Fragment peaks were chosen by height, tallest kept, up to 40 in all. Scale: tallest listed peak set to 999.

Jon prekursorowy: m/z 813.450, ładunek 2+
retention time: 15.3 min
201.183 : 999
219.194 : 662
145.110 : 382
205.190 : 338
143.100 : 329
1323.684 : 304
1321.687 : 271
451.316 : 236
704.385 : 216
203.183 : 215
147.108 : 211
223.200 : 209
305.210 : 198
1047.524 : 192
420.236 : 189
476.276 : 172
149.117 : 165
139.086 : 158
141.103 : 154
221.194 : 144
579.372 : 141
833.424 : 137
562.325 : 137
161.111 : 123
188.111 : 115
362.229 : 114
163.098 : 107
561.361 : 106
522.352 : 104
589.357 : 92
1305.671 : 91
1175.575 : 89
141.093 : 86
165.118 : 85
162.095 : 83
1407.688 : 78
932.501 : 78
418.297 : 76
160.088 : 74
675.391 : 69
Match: [+304.2054]-GNIDEVDQK[+304.2054] (99%)
Modified residues: an iTRAQ 8-plex tag on the N-terminus and an iTRAQ 8-plex tag on K9 | Bond coverage: 8 of 8 | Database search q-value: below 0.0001 | Order taken from the database: none
Peak assignments:
451.316 → y1 +K[+304.2054]
579.372 → y2 +Q
362.229 → b1 +[+304.2054]-G
476.276 → b2 +N
589.357 → b3 +I
704.385 → b4 +D
833.424 → b5 +E
932.501 → b6 +V
1047.524 → b7 +D
1175.575 → b8 +Q
561.361 → a3
305.210 → whole tag

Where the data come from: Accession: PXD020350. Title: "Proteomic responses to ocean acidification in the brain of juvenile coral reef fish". The sample under study is from Acanthochromis polyacanthus. Sample details: material: whole brain; time: juvenile, 5 weeks old; extract: protein, tryptic peptides, SCX fractionated; mixed channels: control and elevated CO2 (short-term, long-term, inter-generational) for sensitive and tolerant parental phenotypes. The proteins were cleaved with trypsin. MS used: Q Exactive HF.